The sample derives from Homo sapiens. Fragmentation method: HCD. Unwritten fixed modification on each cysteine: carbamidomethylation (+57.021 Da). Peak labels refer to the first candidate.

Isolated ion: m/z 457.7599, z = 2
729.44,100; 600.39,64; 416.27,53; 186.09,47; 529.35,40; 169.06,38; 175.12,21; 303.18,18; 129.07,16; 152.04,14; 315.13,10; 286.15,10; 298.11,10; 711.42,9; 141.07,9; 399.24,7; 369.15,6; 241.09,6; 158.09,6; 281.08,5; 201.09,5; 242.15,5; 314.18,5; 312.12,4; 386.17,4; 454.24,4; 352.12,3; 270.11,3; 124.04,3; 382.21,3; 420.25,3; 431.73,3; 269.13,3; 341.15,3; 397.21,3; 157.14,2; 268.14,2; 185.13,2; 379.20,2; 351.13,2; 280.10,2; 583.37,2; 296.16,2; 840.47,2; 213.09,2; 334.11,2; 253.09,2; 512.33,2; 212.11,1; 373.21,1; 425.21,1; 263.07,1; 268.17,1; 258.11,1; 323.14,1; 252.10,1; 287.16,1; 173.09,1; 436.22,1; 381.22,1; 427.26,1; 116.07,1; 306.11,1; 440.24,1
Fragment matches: 175.12 [y1] | 303.18 [y2] | 416.27 [y3] | 529.35 [y4] | 600.39 [y5] | 729.44 [y6] | 186.09 [b2] | 315.13 [b3] | 386.17 [b4] | 286.15 [y2-NH3] | 399.24 [y3-NH3] | 512.33 [y4-NH3] | 583.37 [y5-NH3] | 711.42 [y6-H2O] | 840.47 [y7-NH3] | 420.25 [y7-H2O^2] | 169.06 [b2-NH3] | 298.11 [b3-NH3] | 369.15 [b4-NH3] | 158.09 [a2] | 157.14 [internal AI-CO] | 173.09 [internal EA-CO] | 185.13 [internal AI] | 201.09 [internal EA] | 242.15 [internal LQ] | 258.11 [internal QE] | 296.16 [internal EAI-H2O] | 314.18 [internal EAI] | 427.26 [internal EAIL]
First choice: GQEAILQR 99%
PTMs: none
Molecular formula: C38H67N13O13
Mass error: +7.8 ppm